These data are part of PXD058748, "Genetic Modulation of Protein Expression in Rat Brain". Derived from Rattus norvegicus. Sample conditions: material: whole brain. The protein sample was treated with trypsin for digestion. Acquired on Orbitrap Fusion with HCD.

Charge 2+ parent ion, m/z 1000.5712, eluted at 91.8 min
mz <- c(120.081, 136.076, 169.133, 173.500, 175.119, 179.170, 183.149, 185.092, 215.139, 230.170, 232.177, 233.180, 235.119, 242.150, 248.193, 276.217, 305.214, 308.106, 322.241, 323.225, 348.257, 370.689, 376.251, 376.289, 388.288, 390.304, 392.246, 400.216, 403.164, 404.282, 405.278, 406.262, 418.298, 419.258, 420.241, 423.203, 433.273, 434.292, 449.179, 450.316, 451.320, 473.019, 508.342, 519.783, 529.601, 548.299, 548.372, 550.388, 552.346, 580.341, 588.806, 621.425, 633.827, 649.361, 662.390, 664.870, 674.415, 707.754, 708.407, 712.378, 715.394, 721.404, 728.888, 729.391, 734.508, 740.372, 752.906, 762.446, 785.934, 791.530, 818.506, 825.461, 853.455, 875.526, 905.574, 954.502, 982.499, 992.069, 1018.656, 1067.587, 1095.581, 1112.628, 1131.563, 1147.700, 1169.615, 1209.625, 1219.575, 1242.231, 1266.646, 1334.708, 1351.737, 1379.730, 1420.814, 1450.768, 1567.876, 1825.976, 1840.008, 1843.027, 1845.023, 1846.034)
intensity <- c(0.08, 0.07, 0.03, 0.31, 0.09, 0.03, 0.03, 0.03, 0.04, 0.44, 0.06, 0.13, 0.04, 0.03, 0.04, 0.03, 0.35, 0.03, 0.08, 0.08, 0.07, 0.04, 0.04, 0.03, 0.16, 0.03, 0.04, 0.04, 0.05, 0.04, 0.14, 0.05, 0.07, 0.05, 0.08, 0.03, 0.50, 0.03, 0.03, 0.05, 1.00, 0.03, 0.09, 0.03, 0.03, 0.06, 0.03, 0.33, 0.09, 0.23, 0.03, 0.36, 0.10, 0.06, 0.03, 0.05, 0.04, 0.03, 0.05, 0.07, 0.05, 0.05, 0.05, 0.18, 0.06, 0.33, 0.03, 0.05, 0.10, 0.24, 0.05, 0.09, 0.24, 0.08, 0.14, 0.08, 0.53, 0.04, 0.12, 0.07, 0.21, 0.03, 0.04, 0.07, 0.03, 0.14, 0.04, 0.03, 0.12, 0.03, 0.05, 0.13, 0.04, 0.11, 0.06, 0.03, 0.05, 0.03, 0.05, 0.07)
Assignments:
* 120.081 = imm(F)
* 242.150 = internal GLA
* 305.214 = tag ion
* 308.106 = internal FC[Carbamidomethyl]
* 403.164 = internal C[Carbamidomethyl]LE
* 405.278 = a1
* 433.273 = b1
* 434.292 = y1-NH3
* 451.320 = y1
* 550.388 = y2
* 552.346 = a2
* 580.341 = b2
* 621.425 = y3
* 712.378 = a3
* 734.508 = y4
* 740.372 = b3
* 791.530 = y5
* 825.461 = a4
* 853.455 = b4
* 905.574 = y6
* 954.502 = a5
* 982.499 = b5
* 992.069 = p-NH3²⁺
* 1018.656 = y7
* 1067.587 = a6
* 1095.581 = b6
* 1147.700 = y8
* 1209.625 = b7
* 1266.646 = b8
* 1351.737 = a9
* 1379.730 = b9
* 1420.814 = y10
* 1450.768 = b10
* 1567.876 = y11
Possible sequences:
1. [TMTpro]-QFC[Carbamidomethyl]LELNGLAVK[TMTpro] | highly likely, 90%
Modified residues: a TMTpro tag on the N-terminus, carbamidomethylation on C3 and a TMTpro tag on K12
Elemental formula: C78[13C]14H152N18[15N]4O24S
Calculated mass: 1999.1422 Da
Precursor mass error: -7.2 ppm
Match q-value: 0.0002
From protein: MOB-like protein phocein (Mob4, Q9QYW3)
Location: 76-87
Protein's organism: Rattus norvegicus
Measured neutral mass: 1999.128 Da
Order not shown by the fragments: none